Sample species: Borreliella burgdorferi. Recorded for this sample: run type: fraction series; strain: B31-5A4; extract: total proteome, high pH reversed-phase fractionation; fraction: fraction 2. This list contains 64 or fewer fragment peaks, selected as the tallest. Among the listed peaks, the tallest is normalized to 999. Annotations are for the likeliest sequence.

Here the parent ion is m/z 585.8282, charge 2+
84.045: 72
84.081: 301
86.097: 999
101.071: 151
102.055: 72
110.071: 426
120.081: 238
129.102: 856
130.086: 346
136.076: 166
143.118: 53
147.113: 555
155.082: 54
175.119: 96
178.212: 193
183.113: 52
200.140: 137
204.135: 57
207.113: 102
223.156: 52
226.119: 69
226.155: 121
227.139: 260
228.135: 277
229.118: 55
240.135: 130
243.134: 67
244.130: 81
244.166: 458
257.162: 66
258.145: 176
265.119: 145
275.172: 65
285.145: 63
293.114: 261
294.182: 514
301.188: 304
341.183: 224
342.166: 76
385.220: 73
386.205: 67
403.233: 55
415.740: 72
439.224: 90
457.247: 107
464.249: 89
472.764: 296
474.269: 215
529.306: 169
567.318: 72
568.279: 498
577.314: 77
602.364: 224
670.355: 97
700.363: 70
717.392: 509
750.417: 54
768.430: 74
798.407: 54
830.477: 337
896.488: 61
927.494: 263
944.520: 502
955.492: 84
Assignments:
84.045  Q-NH3 immonium
84.081  K-NH3 immonium
86.097  L/I immonium
101.071  Q immonium
129.102  y1-H2O
130.086  y1-NH3
147.113  y1
200.140  int. KA
227.139  b2
228.135  int. IN
229.118  int. LD
244.130  int. DK
257.162  y2-H2O
258.145  y2-NH3
275.172  y2
341.183  b3
385.220  y3-H2O
386.205  y3-NH3
403.233  y3
415.740  y7 2+
457.247  y4-NH3
464.249  y8-NH3 2+
472.764  y8 2+
474.269  y4
529.306  y9 2+
577.314  prec-NH3 2+
602.364  y5
700.363  y6-NH3
717.392  y6
750.417  b7-H2O
768.430  b7
830.477  y7
896.488  b8
927.494  y8-NH3
944.520  y8
Candidate sequences:
1. [Acetyl]-AINLDKAQQK - 99%
PTMs: acetylation on the N-terminus
Molecular formula: C50H87N15O17
Theoretical neutral mass: 1169.6404 Da
Mass error: +1.2 ppm
Share of listed intensity explained: 63%
Neutral mass: 1169.642 Da